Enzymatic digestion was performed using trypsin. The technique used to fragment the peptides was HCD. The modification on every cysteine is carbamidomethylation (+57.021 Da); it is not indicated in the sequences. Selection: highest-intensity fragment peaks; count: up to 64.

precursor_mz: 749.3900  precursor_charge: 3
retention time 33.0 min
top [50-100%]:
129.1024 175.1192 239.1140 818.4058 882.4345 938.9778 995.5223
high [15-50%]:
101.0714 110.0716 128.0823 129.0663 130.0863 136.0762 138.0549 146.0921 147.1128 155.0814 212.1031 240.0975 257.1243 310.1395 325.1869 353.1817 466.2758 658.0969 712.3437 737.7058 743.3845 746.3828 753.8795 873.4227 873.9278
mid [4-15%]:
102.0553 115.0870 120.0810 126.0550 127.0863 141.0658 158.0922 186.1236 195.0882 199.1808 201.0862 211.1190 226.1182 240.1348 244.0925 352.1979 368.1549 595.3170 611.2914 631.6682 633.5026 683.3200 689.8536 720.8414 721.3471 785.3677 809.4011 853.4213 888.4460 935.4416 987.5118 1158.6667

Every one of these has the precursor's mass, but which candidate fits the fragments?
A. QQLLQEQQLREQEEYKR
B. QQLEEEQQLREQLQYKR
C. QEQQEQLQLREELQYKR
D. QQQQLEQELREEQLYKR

Option: A; peptide: QQLLQEQQLREQEEYKR. b and y ion matches: 10 for A, 5 for B, 2 for C and 4 for D.

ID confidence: very high, 99%
Assignments: y1 = 175.12; b2-H2O = 239.11; y13++ = 882.43; y15++ = 995.52; y12++ = 818.41; y14++ = 938.98; b2-NH3 = 240.10; parent-H2O+++ = 743.38; b3-NH3 = 353.18; y13-NH3++ = 873.93; y11++ = 753.88; a1 = 101.07; y3 = 466.28; imm. Y = 136.08; b2 = 257.12; y13-H2O++ = 873.42; imm. E = 102.06; y4 = 595.32; b3-H2O = 352.20; y10++ = 689.85; y1-NH3 = 158.09; y12-H2O++ = 809.40